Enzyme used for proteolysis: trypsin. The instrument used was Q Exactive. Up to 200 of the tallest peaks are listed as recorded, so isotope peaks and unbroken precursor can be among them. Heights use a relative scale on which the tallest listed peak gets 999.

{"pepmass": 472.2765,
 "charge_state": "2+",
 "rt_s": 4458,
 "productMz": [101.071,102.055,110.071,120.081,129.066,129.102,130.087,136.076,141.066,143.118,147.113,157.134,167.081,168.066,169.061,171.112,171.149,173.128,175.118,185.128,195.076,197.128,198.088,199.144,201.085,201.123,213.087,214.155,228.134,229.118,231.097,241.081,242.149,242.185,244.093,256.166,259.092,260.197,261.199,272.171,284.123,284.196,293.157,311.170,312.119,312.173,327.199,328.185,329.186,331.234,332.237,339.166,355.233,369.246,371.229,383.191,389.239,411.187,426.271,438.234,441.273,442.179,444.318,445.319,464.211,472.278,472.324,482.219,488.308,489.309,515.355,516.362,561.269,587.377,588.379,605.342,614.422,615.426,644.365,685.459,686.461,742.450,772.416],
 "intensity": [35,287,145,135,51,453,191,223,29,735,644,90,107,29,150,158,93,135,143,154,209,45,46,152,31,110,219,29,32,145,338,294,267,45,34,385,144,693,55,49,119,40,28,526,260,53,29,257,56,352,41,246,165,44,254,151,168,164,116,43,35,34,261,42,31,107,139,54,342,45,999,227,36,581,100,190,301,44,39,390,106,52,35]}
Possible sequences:
- EEAVALALK	firm
PTMs: none; Formula: C42H74N10O14; Precursor mass error: -0.2 ppm; Explained intensity: 51%; Backbone bonds with an ion: 7 of 8; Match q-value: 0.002
Annotated peaks: 147.113 -> y_1; 260.197 -> y_2; 331.234 -> y_3; 444.318 -> y_4; 515.355 -> y_5; 614.422 -> y_6; 685.459 -> y_7; 259.092 -> b_2; 129.102 -> y_1-H2O; 130.087 -> y_1-NH3; 242.185 -> y_2-H2O; 241.081 -> b_2-H2O; 312.119 -> b_3-H2O; 411.187 -> b_4-H2O; 482.219 -> b_5-H2O; 102.055 -> a_1; 231.097 -> a_2; 472.278 -> precursor²⁺; 242.149 -> int(AVA); 256.166 -> int(ALA); 284.196 -> int(VAL); 355.233 -> int(AVAL); 369.246 -> int(ALAL); 261.199 -> y_2+i; 332.237 -> y_3+i; 445.319 -> y_4+i; 516.362 -> y_5+i; 615.426 -> y_6+i; 686.461 -> y_7+i